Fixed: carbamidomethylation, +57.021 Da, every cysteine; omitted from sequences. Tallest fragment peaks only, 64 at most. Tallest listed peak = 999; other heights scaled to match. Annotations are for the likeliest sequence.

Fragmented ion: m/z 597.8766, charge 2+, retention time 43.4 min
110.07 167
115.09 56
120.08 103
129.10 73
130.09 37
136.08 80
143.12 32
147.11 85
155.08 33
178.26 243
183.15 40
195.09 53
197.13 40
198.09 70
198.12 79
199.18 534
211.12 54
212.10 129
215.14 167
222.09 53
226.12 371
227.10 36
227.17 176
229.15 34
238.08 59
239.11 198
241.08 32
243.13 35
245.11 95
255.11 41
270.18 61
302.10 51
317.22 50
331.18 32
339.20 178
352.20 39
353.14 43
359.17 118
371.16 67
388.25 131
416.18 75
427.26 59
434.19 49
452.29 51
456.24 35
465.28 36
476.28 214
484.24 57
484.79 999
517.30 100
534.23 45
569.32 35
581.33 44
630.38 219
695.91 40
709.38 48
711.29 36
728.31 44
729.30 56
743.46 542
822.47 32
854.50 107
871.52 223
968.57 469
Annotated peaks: y1-H2O 129.10; y1-NH3 130.09; y1 147.11; int PQ-CO 198.12; a2 199.18; int IE-CO 215.14; int PQ 226.12; b2 227.17; int IE 243.13; y3 317.22; int LPQ 339.20; y4 388.25; y8-H2O 2+ 427.26; b4 452.29; y9-NH3 2+ 476.28; y9 2+ 484.79; y5 517.30; int PQLIE 581.33; y6 630.38; y7 743.46; y8-NH3 854.50; y8 871.52; y9 968.57
Match: LLPQLIEAGLK (confidence 99%)
Modified residues: none
Elemental formula: C56H99N13O15
Monoisotopic mass: 1193.7384 Da
Share of listed intensity explained: 65%
Neutral mass: 1193.739 Da
Order not shown by the fragments: G9-L10

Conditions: The sample was digested using trypsin. These are HCD spectra acquired on Orbitrap Fusion Lumos.